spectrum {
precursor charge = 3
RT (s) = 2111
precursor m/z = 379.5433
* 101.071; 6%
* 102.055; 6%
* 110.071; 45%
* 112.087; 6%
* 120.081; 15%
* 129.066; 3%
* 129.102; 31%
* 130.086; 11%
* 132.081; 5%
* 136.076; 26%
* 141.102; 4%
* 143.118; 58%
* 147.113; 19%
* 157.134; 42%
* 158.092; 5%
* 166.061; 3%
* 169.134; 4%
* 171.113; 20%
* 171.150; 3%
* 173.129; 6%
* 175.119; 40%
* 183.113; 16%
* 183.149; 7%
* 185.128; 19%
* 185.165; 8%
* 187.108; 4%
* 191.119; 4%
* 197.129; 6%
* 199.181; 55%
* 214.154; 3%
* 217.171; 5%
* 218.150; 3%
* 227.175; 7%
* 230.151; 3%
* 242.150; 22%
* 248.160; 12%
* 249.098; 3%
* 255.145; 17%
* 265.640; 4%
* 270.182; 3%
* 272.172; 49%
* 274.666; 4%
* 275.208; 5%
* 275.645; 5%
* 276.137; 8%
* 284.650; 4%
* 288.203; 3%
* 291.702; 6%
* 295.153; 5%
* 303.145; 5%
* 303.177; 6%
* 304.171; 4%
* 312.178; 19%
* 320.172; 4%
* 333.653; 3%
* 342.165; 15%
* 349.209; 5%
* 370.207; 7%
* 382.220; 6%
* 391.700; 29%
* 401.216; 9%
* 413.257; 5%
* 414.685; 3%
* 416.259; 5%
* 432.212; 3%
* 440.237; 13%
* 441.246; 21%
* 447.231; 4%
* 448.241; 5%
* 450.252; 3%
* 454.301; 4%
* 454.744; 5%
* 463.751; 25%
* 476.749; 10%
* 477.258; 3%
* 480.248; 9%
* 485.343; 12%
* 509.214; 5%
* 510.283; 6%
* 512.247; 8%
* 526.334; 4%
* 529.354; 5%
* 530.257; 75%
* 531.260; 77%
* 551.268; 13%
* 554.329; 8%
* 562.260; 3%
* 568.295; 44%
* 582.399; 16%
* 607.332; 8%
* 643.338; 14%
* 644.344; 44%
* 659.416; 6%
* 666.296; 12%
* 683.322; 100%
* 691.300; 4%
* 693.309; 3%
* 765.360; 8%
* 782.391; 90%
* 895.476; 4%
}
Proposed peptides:
1. LAGIVDQQHR | almost certain, 99%
Elemental formula: C48H81N17O15
Calculated monoisotopic mass: 1135.6098 Da
Precursor neutral mass: 1135.608 Da
Peaks accounted for:
101.071	imm Q
110.071	imm H
112.087	imm R-NH3
157.134	a2
158.092	y1-NH3
175.119	y1
185.128	b2
214.154	a3
242.150	b3
270.182	internal GIV
276.137	y4-NH3++
284.650	y4++
295.153	y2-NH3
312.178	y2
333.653	y5-NH3++
342.165	y5++
391.700	y6++
440.237	y3
448.241	y7++
454.301	b5
476.749	y8++
509.214	internal DQQH
551.268	y4-NH3
568.295	y4
666.296	y5-NH3
683.322	y5
765.360	y6-NH3
782.391	y6
895.476	y7

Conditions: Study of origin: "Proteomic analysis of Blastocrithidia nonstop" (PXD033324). Proteomic analysis of the trypanosomatid Blastocrithidia nonstop (strain p57), which uses an unusual genetic code, was carried out to confirm that in-frame stop codons are translated. there are no comparison groups. Recorded for this sample: organism: Blastocrithidia nonstop; strain: p57; material: cells; extract: tryptic peptides (FASP). Digestion of the proteins employed trypsin. The measurements used LTQ Orbitrap Elite as the mass spectrometer and HCD for fragmentation.